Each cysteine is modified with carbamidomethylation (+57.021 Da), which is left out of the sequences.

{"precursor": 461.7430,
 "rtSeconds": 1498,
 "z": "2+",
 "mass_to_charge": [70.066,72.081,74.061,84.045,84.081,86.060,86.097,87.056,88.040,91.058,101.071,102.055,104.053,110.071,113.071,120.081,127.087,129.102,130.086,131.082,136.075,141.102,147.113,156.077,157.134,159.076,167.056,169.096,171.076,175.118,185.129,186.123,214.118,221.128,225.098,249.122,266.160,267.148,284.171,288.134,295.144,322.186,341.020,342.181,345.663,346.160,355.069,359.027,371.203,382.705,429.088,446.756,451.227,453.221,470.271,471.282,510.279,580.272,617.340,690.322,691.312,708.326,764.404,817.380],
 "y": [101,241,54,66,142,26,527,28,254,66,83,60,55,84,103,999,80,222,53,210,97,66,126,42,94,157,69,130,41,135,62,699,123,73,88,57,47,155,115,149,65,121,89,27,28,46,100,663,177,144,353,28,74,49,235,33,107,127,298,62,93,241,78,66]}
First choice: GTFFVSHK
Probability correct: 99%
Mods: none
Chemical formula: C44H63N11O11
Error: +0.6 ppm
Bond coverage: 6 of 7
Observed mass: 921.471 Da
Explained peaks:
- V immonium, 72.081
- T immonium, 74.061
- K-NH3 immonium, 84.081
- H immonium, 110.071
- F immonium, 120.081
- y1-H2O, 129.102
- y1-NH3, 130.086
- a2, 131.082
- y1, 147.113
- b2, 159.076
- y2-H2O, 266.160
- y2-NH3, 267.148
- y2, 284.171
- b3-H2O, 288.134
- y3, 371.203
- y6++, 382.705
- y4, 470.271
- y5, 617.340
- y6, 764.404

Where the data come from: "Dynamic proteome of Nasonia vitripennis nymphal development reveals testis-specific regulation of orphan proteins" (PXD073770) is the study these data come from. Material from Nasonia vitripennis was analysed. Digestion: trypsin. Instrument for these spectra: Q Exactive HF.